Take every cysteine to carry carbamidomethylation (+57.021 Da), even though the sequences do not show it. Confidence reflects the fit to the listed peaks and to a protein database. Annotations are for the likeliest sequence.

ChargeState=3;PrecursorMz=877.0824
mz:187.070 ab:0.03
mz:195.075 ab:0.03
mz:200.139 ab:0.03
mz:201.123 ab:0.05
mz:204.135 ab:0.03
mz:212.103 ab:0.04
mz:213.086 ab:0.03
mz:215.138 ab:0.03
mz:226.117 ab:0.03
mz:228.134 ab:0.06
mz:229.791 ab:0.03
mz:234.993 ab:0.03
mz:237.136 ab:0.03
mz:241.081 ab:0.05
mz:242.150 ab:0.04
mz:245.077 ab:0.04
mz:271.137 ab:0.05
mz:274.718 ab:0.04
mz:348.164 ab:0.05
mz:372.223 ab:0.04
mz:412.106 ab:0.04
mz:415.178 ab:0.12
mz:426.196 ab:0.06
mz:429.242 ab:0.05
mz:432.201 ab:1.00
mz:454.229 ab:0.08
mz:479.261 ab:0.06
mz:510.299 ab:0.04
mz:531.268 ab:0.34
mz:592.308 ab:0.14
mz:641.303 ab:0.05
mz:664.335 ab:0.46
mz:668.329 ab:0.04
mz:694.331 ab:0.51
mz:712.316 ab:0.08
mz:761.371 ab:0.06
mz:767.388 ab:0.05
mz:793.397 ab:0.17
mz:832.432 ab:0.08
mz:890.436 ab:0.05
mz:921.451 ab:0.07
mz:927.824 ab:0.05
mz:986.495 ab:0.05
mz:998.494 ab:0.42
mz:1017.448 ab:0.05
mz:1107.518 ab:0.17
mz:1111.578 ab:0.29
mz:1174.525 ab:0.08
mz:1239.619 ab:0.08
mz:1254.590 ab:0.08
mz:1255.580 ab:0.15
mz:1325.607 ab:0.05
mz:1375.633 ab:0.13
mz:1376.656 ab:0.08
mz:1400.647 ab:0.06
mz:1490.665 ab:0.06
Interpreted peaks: 432.201 = y3; 694.331 = y5; 664.335 = b6; 531.268 = y4; 1107.518 = y9; 793.397 = y6; 1375.633 = b13; 415.178 = y3-NH3; 454.229 = int. PAGLD; 1254.590 = y10; 832.432 = b8; 921.451 = y7; 479.261 = b4; 228.134 = int. QV; 348.164 = b3-H2O; 242.150 = int. AGL; 245.077 = int. DE; 200.139 = int. QV-CO; 226.117 = int. QP; 237.136 = b2; 187.070 = int. GE
Candidate: HVEIGQPAGLDEEFGEQVYVPCR
ID confidence: secure
Modified residues: only the fixed ones
Chemical formula: C115H173N31O38S
Theoretical neutral mass: 2628.2279 Da
Mass error: -0.9 ppm
Matched intensity: 59%
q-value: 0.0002
Protein match: Uncharacterized protein (MEDL_5652, A0A8S3Q6Q1)
Protein's organism: Mytilus edulis
Observed mass: 2628.225 Da

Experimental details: The sample is from Mytilus edulis. Experimental condition: material: digestive gland mitochondria; extract: phosphoprotein enrichment; treatment: hypoxia-reoxygenation (10 min anoxia, 15 min reoxygenation). Digested with trypsin. What were the spectra measured on? Q Exactive.